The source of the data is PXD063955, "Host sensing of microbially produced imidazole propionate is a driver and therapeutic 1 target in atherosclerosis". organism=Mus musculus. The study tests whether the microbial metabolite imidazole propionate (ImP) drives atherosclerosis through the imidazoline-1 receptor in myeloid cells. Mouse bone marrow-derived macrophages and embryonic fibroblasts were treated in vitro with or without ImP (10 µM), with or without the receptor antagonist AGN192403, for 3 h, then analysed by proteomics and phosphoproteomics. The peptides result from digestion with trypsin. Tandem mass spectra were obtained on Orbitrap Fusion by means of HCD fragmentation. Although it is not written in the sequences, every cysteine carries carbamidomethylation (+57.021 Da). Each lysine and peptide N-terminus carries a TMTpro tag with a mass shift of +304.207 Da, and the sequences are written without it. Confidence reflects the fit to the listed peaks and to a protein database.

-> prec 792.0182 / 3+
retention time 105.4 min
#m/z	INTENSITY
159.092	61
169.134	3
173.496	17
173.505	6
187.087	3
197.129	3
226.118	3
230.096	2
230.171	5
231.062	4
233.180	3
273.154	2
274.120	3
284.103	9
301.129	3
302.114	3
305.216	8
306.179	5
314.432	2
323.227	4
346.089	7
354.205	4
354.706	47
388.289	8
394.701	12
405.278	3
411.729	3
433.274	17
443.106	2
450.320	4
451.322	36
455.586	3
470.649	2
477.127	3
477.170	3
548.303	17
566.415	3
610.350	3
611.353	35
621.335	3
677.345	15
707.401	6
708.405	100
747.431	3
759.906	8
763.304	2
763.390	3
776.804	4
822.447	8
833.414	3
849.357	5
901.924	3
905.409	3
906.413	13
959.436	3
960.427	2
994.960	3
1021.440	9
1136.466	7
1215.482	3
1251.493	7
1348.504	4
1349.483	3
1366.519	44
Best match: QDENDDDDDWNPCK
Conf.: 99%
Modifications: only the fixed ones
Mass error: +0.6 ppm
Bond coverage: 12 of 13
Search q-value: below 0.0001
Residues whose order the peaks leave open: N4-D5
Peak labels:
y(3): 708.405
immonium W: 159.092
y(3)++: 354.706
b(9): 1366.519
y(1): 451.322
y(2): 611.353
b(1): 433.274
b(2): 548.303
b(3): 677.345
b(5): 906.413
b(6): 1021.440
tag ion: 305.216
y(4): 822.447
int. DDD: 346.089
b(8): 1251.493
b(7): 1136.466
y(2)++: 306.179
y(11)++: 849.357
b(9)-H2O: 1348.504
int. DD: 231.062
a(1): 405.278
b(9)-NH3: 1349.483
int. WN: 301.129
int. DW-CO: 274.120
int. DW: 302.114
y(4)++: 411.729